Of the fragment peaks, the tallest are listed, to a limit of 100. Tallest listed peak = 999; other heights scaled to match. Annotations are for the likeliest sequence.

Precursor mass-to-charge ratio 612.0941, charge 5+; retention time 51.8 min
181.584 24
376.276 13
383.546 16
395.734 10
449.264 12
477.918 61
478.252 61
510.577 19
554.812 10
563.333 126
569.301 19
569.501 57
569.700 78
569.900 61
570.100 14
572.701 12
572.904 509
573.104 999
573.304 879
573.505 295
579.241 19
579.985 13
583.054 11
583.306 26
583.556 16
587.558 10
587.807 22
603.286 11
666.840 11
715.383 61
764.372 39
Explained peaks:
376.276 y1 +K[+229.1629]
449.264 y5²⁺
383.546 y7³⁺ +NH
510.577 y10³⁺ +VS[+79.9663]D
764.372 b9²⁺
666.840 y9-H3PO4²⁺
715.383 b9-H3PO4²⁺
Potential peptides:
  [+229.1629]-ADTLK[+229.1629]EES[+79.9663]DVS[+79.9663]DNHHNNRK[+229.1629] - low
  [+229.1629]-ADT[+79.9663]LK[+229.1629]EESDVS[+79.9663]DNHHNNRK[+229.1629] - very low
Protein match: Splicing factor 1 (PF3D7_1321700, Q8IE99)
Position in protein: 165-183

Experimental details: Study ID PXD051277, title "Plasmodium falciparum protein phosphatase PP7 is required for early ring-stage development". This one is from Plasmodium falciparum 3D7. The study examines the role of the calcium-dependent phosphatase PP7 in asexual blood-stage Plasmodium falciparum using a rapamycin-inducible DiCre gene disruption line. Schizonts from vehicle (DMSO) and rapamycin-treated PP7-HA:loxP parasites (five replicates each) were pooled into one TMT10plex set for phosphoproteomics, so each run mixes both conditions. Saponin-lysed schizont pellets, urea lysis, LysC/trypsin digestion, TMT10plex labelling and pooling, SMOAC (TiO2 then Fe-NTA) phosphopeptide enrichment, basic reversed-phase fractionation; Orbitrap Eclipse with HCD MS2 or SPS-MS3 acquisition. Sample details: strain: 3D7 DiCre PP7-HA:loxP; material: schizonts (saponin-lysed parasite pellet); medium: RPMI 1640 with Albumax II in human erythrocytes; extract: SMOAC phosphopeptide enrichment, basic reversed-phase fractionation; tmt channels: vehicle (DMSO) vs rapamycin-induced PP7 disruption, 5 each; fraction: fraction 4. Cleavage enzyme: trypsin. Acquisition: CID on Orbitrap Eclipse.